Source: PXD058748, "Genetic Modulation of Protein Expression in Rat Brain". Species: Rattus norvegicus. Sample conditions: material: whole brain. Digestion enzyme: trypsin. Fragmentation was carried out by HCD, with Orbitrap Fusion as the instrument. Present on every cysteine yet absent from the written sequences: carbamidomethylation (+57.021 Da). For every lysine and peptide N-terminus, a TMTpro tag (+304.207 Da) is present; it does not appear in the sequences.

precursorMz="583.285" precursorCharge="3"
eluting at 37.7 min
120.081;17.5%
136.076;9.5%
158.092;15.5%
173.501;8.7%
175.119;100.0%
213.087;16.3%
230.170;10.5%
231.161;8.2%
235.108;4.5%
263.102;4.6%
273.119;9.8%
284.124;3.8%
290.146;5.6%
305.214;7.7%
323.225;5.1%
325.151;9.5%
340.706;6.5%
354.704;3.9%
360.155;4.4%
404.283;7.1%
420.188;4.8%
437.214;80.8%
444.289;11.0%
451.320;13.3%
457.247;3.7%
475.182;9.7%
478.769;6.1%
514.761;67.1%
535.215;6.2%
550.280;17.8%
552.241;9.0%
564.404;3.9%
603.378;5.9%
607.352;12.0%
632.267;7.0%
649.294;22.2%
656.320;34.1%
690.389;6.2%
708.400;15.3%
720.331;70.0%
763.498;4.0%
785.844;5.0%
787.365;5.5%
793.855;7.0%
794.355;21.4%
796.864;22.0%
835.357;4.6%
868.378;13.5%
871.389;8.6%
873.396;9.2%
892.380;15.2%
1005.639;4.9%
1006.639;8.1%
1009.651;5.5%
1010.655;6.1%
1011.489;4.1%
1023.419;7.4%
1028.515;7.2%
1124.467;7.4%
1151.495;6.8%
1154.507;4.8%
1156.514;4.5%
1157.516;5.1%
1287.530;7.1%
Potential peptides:
#1 RYTMGDAPDFDR (almost certain)
Elemental formula: C69[13C]7H115N19[15N]2O24S
Monoisotopic mass: 1746.8320 Da
Share of listed intensity explained: 74%
Cleavages seen: 11 of 11
Fragment annotation: 175.12 [y1 +R] | 290.15 [y2 +D] | 437.21 [y3 +F] | 552.24 [y4 +D] | 649.29 [y5 +P] | 325.15 [y5^2] | 720.33 [y6 +A] | 835.36 [y7 +D] | 892.38 [y8 +G] | 1023.42 [y9 +M] | 1124.47 [y10 +T] | 1287.53 [y11 +Y] | 231.16 [b1^2 +R] | 457.25 [b5^2] | 1028.52 [b6 +D] | 514.76 [b6^2] | 550.28 [b7^2 +A] | 656.32 [b9^2 +PD] | 787.37 [b11^2 +FD] | 158.09 [y1-17] | 273.12 [y2-17] | 420.19 [y3-17] | 535.22 [y4-17] | 632.27 [y5-17] | 607.35 [b2-17] | 708.40 [b3-17] | 354.70 [b3-17^2] | 1011.49 [b6-17] | 213.09 [PD internal] | 235.11 [DF-28 internal] | 263.10 [DF internal] | 284.12 [DAP internal] | 360.16 [PDF internal] | 475.18 [PDFD internal] | 120.08 [F immonium] | 136.08 [Y immonium] | 305.21 [tag ion]